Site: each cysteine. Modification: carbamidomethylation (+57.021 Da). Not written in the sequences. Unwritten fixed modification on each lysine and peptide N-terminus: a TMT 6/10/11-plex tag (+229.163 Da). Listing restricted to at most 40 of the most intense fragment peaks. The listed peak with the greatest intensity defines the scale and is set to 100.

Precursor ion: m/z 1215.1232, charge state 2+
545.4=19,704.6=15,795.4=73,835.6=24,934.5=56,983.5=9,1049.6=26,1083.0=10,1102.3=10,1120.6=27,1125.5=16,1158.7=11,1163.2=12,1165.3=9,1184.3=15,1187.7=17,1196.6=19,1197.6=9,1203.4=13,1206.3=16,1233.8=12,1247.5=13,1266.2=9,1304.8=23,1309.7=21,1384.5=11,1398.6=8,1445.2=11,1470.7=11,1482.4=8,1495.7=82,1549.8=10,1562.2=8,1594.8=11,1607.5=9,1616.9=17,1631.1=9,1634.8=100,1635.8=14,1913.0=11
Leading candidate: EGTYDGSWALADVMSQLK - almost certain
Monoisotopic mass: 2428.2350 Da
Explained intensity: 71%
Cleavages seen: 9 of 17
Source protein: Probable ATP-dependent RNA helicase DDX27 (DDX27, Q96GQ7)
Residues: 61-78
Organism: Homo sapiens
Measured neutral mass: 2428.232 Da
Order not fixed by the main ion series: E1-T3, Y4-D5, G6-W8, S15-K18
Annotation: 1634.8: y13, 1495.7: b12, 795.4: b5, 934.5: y6, 1120.6: y8, 1049.6: y7, 835.6: y5, 1304.8: y10, 1309.7: b10, 1196.6: b9, 1616.9: y13-18, 1125.5: b8, 1206.3: precursor-18^2, 704.6: y4, 1635.8: y13+i, 1233.8: y9, 1594.8: b13, 1913.0: y15, 1197.6: b9+i

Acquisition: The sample originates from Homo sapiens. The digesting enzyme was trypsin. MS/MS on Orbitrap Fusion Lumos, fragmentation by CID. Fragment masses are of low resolution, good to about 0.5 m/z.